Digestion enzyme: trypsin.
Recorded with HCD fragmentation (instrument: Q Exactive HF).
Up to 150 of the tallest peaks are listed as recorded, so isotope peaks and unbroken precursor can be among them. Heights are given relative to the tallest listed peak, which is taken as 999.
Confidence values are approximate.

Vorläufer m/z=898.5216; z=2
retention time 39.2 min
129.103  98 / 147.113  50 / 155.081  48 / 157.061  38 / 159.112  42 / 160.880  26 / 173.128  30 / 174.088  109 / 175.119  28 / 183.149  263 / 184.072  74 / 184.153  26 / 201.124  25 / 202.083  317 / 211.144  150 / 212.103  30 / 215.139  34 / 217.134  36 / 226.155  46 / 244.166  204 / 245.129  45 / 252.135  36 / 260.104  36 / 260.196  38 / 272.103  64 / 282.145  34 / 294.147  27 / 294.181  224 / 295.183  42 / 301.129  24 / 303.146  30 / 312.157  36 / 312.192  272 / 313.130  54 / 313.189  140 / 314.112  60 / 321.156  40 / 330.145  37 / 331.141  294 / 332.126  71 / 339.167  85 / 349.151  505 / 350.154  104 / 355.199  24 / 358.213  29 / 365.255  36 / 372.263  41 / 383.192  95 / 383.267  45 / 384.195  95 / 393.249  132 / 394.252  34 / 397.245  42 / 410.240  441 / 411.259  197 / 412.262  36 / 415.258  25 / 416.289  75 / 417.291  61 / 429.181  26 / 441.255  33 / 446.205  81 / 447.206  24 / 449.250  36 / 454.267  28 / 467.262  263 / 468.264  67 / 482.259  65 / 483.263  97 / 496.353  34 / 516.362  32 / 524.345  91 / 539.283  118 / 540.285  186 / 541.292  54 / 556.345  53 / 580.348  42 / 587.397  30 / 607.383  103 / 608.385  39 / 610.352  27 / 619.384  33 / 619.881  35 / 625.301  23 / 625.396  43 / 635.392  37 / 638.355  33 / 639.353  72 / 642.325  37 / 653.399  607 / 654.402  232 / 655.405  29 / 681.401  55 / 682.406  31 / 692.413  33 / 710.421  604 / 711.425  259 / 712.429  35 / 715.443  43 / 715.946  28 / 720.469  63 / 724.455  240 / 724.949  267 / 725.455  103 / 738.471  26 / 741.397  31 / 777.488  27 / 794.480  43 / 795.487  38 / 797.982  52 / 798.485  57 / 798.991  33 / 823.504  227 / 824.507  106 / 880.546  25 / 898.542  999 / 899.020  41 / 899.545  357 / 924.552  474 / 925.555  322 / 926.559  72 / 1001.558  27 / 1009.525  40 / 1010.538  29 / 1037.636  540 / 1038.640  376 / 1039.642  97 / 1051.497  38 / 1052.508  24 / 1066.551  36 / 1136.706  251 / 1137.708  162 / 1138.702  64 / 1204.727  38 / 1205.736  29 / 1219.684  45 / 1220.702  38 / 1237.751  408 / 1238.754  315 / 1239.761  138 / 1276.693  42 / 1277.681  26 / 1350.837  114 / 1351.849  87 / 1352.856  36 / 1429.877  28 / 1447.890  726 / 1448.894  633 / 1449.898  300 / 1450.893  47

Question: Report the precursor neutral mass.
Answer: Subtract 1.00728 from the m/z and multiply the result by 2: 1795.029 Da.

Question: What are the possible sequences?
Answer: NSFPITVITLGPPSKPK (prob. 99%)

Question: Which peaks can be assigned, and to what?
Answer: y1-H2O 129.103 | y1 147.113 | int GP 155.081 | int TV-CO 173.128 | a2 174.088 | int PI-CO 183.149 | b2-H2O 184.072 | int PI-CO M+1 184.153 | int TV 201.124 | b2 202.083 | int PI 211.144 | int IT 215.139 | int FP-CO 217.134 | y2-H2O 226.155 | y2 244.166 | int FP 245.129 | int GPP 252.135 | int PPS 282.145 | int PIT-H2O 294.181 | int PIT-H2O M+1 295.183 | int PIT 312.192 | int PSK 313.189 | a3 321.156 | b3-H2O 331.141 | b3-NH3 332.126 | int GPPS 339.167 | b3 349.151 | b3 M+1 350.154 | int FPI 358.213 | y3 372.263 | int PPSK 410.240 | int PITV 411.259 | int PITV M+1 412.262 | int TVIT 415.258 | b4-NH3 429.181 | b4 446.205 | b4 M+1 447.206 | y9-NH3++ 454.267 | int PITVI 524.345 | y5 556.345 | y12++ 619.384 | y12++ M+1 619.881 | int PITVIT 625.396 | y6-H2O 635.392 | b6-H2O 642.325 | y6 653.399 | y6 M+1 654.402 | y6 M+2 655.405 | y7-H2O 692.413 | y7 710.421 | y7 M+1 711.425 | y7 M+2 712.429 | y14-H2O++ 715.443 | y14-H2O++ M+1 715.946 | y14++ 724.455 | b7-H2O 741.397 | y15++ 797.982 | y15++ M+1 798.485 | y15++ M+2 798.991 | y8 823.504 | y8 M+1 824.507 | y9 924.552 | y9 M+1 925.555 | y9 M+2 926.559 | y10 1037.636 | y10 M+1 1038.640 | y10 M+2 1039.642 | y11 1136.706 | y11 M+1 1137.708 | y11 M+2 1138.702 | y12 1237.751 | y12 M+1 1238.754 | y12 M+2 1239.761 | y13 1350.837 | y13 M+1 1351.849 | y13 M+2 1352.856 | y14-H2O 1429.877 | y14 1447.890 | y14 M+1 1448.894 | y14 M+2 1449.898 | y14 M+3 1450.893

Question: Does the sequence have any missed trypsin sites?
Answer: None.

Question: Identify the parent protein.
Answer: Titin (A0A480SN35), residues 22420 to 22436; number of other genes with the same peptide: 16.

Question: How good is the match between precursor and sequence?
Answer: m/z (calc) = 898.5195; error = +2.4 ppm.

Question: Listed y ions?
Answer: y1, y2, y3, y5, y6, y7, y8, y9, y10, y11, y12, y13, y14 and y15.